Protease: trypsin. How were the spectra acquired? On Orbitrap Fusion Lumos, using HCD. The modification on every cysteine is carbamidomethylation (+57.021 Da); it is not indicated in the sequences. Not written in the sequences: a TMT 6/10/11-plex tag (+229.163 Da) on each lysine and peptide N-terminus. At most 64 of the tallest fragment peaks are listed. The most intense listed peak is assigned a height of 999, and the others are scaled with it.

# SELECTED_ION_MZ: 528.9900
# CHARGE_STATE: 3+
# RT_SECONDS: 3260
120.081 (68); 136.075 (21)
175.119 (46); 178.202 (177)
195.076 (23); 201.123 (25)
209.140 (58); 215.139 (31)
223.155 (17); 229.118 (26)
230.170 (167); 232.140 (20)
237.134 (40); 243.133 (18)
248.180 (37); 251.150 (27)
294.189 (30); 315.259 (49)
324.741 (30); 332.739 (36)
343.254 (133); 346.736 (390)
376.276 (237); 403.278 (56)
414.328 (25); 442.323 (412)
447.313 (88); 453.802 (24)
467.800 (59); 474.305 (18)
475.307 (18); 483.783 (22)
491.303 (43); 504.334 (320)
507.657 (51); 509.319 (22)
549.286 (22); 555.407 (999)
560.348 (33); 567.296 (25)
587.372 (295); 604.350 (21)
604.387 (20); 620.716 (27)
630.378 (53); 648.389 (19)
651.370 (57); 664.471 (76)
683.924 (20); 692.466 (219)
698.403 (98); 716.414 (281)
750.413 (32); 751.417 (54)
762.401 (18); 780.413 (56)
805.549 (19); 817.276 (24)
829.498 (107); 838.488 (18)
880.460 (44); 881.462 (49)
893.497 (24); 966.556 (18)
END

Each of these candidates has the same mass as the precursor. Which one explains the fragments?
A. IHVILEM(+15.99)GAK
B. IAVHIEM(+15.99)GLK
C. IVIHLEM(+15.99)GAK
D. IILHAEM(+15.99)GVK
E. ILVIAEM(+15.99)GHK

Which one? C, IVIHLEM(+15.99)GAK.

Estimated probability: 99%
Labelled peaks: y1 at 376.276, y2 at 447.313, y3 at 504.334, y4 at 651.370, y5 at 780.413, y6 at 893.497, b1 at 343.254, b2 at 442.323, b3 at 555.407, b4 at 692.466, b4^2 at 346.736, b5 at 805.549, b5^2 at 403.278, b6^2 at 467.800, y4-CH4SO at 587.372, y5-CH4SO at 716.414, y5-H2O at 762.401, y6-CH4SO at 829.498, y7-CH4SO at 966.556, a1 at 315.259, a2 at 414.328, a4 at 664.471, precursor-CH4SO^3 at 507.657, int(LE-CO) at 215.139, int(IH-CO) at 223.155, int(LE) at 243.133, int(IH) at 251.150, tag ion at 230.170